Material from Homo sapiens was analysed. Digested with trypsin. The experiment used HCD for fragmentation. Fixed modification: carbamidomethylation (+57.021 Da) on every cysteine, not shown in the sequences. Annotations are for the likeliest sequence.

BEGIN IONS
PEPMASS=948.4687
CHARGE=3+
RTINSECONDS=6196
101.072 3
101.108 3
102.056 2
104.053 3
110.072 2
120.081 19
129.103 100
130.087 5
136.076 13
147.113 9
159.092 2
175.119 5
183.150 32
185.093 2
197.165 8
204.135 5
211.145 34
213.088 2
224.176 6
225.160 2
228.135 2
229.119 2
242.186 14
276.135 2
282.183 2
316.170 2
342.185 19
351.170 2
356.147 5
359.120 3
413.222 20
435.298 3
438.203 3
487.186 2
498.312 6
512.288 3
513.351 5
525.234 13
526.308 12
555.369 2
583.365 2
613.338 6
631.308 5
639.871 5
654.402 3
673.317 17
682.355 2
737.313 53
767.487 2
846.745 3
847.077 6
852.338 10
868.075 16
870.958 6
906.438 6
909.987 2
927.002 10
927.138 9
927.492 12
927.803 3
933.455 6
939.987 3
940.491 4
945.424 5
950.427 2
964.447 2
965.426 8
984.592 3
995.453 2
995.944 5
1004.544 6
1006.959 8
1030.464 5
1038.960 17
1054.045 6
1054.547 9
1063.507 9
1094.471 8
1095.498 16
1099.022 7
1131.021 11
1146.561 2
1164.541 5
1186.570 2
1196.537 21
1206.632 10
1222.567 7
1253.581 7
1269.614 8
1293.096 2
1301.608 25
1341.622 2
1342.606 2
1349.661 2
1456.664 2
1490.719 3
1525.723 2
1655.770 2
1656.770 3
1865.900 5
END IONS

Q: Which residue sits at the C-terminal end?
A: K (lysine).

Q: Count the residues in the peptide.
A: It contains 26 residues.

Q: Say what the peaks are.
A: y1-H2O at 129.103; y7 at 737.313; y24²⁺ at 1301.608; y22²⁺ at 1196.537; int PLMA at 413.222; int PLM at 342.185; immonium F at 120.081; y7-CH4SO at 673.317; y19²⁺ at 1038.960; y20²⁺ at 1095.498; y24³⁺ at 868.075; b2 at 242.186; y5 at 525.234; int PLMAL at 526.308; y21²⁺ at 1131.021; y8 at 852.338; y1 at 147.113; y20-CH4SO²⁺ at 1063.507; b19²⁺ M+1 at 1054.547; parent-CH4SO³⁺ at 927.138; y24-CH4SO²⁺ at 1269.614; y10 at 1094.471; y9 at 965.426; y19-CH4SO²⁺ at 1006.959; y21-CH4SO²⁺ at 1099.022; y11 at 1222.567; b19²⁺ at 1054.045; b2-H2O at 224.176; int PLMALS at 613.338; y1-NH3 at 130.087; y22-CH4SO²⁺ at 1164.541; y2 at 204.135; y10-CH4SO at 1030.464; b17²⁺ M+1 at 940.491; b17²⁺ at 939.987; immonium M at 104.053; a1 at 101.108; y4 at 438.203; b4-NH3 at 435.298; b6 at 654.402; y24-NH3²⁺ at 1293.096; y13 at 1456.664; y18²⁺ at 995.453; int LMA at 316.170; immonium E at 102.056; y3 at 351.170; b2-NH3 at 225.160; b7 at 767.487; a5 at 555.369; b5 at 583.365

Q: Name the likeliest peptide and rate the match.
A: KLPLMALSTTMAESFKELDPDSSM(+15.99)GK
How sure: very high